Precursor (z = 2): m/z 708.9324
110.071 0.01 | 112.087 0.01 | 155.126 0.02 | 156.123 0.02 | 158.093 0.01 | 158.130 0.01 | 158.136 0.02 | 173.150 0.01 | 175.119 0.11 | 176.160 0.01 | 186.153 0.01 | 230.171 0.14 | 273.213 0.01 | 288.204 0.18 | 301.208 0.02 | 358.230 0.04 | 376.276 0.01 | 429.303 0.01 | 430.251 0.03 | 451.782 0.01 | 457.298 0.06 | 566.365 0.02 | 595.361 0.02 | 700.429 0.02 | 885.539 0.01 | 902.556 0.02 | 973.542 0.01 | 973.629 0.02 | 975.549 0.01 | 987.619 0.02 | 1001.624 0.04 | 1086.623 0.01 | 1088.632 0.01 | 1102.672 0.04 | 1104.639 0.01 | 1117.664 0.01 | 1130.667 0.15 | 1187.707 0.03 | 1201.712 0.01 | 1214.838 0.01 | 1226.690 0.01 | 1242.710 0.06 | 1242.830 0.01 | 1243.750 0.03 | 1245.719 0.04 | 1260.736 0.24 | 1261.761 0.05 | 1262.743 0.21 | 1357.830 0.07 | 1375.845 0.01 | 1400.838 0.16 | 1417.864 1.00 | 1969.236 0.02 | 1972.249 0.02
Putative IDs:
1. [+229.1629]-AEK[+229.1629]NVELR, 90%
Modifications: a TMT 6/10/11-plex tag on the N-terminus and a TMT 6/10/11-plex tag on K3
Formula: C56[13C]8H111N15[15N]2O18
Calculated mass: 1415.8502 Da
Backbone bonds with an ion: 4 of 7
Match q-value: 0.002
Source protein: U4/U6.U5 tri-snRNP-associated protein 1 (SART1, O43290)
Residues: 300-307
Organism: Homo sapiens
Precursor neutral mass: 1415.850 Da
Order not shown by the fragments: K3-E6
Peak assignments:
110.071 0.01 = none | 112.087 0.01 = imm(R-NH3) | 155.126 0.02 = none | 156.123 0.02 = none | 158.093 0.01 = y1-NH3 | 158.130 0.01 = none | 158.136 0.02 = none | 173.150 0.01 = none | 175.119 0.11 = y1 | 176.160 0.01 = none | 186.153 0.01 = none | 230.171 0.14 = intact tag | 273.213 0.01 = a1 | 288.204 0.18 = y2 | 301.208 0.02 = b1 | 358.230 0.04 = none | 376.276 0.01 = none | 429.303 0.01 = none | 430.251 0.03 = b2 | 451.782 0.01 = none | 457.298 0.06 = none | 566.365 0.02 = none | 595.361 0.02 = none | 700.429 0.02 = none | 885.539 0.01 = none | 902.556 0.02 = none | 973.542 0.01 = none | 973.629 0.02 = none | 975.549 0.01 = none | 987.619 0.02 = y6 | 1001.624 0.04 = none | 1086.623 0.01 = none | 1088.632 0.01 = none | 1102.672 0.04 = none | 1104.639 0.01 = none | 1117.664 0.01 = none | 1130.667 0.15 = none | 1187.707 0.03 = none | 1201.712 0.01 = none | 1214.838 0.01 = none | 1226.690 0.01 = none | 1242.710 0.06 = none | 1242.830 0.01 = none | 1243.750 0.03 = none | 1245.719 0.04 = none | 1260.736 0.24 = none | 1261.761 0.05 = none | 1262.743 0.21 = none | 1357.830 0.07 = none | 1375.845 0.01 = none | 1400.838 0.16 = none | 1417.864 1.00 = none | 1969.236 0.02 = none | 1972.249 0.02 = none

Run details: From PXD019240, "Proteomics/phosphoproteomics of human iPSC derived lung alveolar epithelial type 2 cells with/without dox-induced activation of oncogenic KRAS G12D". The sample is from Homo sapiens. Conditions of this sample: strain: iPSC line with NKX2-1 GFP and SFTPC tdTomato reporters; material: iPSC-derived alveolar epithelial type 2 cells; genotype: doxycycline-inducible KRAS G12D in AAVS1; extract: whole proteome; tmt mix: doxycycline vs vehicle. The peptides result from digestion with trypsin. Spectra were acquired on Q Exactive HF-X. The software merged each recognised isotope cluster into one peak at charge 1.